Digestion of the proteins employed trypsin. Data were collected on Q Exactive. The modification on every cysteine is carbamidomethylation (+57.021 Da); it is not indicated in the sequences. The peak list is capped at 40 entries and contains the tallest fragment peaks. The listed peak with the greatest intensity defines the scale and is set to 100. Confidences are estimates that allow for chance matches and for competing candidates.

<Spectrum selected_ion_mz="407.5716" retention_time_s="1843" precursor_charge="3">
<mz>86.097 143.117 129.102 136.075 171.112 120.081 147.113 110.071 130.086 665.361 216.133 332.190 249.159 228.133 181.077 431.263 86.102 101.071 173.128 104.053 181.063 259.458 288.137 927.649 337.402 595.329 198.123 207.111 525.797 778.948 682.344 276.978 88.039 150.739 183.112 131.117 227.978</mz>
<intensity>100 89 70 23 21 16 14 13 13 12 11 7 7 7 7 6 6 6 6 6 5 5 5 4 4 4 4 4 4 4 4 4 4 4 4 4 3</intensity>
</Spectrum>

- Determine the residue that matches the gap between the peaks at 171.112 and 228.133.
  Delta = 57.021; match: glycine (G) (residue mass 57.021).

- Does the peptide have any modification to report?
  No, nothing to report.

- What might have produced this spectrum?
  GLGLSKAYVGQK (prob. 99%)

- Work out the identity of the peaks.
  Imm-L/I at 86.097, a2 at 143.117, y1-H2O at 129.102, Imm-Y at 136.075, b2 at 171.112, y1 at 147.113, y1-NH3 at 130.086, y6 at 665.361, y4++ at 216.133, y3 at 332.190, b3 at 228.133, y4 at 431.263, Imm-Q at 101.071, y10++ at 525.797

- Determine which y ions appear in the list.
  y1, y3, y4, y6 and y10.

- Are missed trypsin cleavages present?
  It contains 1, located after K6.

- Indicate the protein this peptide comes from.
  Filamin-A (Flna, Q8BTM8), residues 2564 to 2575.

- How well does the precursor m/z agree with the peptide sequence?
  Compared with the calculated m/z (407.5714), the error amounts to +0.4 ppm.